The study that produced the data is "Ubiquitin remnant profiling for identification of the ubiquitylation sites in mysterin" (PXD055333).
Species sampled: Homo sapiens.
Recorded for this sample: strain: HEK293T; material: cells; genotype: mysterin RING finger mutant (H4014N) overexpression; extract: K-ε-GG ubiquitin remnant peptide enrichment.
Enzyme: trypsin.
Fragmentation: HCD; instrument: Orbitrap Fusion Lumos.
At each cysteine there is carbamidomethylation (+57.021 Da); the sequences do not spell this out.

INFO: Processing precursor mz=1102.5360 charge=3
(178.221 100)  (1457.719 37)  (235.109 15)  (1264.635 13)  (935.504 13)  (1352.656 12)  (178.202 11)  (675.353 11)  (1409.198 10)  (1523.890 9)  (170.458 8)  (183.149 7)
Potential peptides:
* DFEPILEQQIHQDDFGESK[+114.0429]FITVGWGR, probability 60%
Precursor neutral mass: 3304.586 Da
Ion assignments:
235.11 a2
675.35 y6
935.50 y8
1352.66 y22^2+
1409.20 y23^2+
1457.72 y24^2+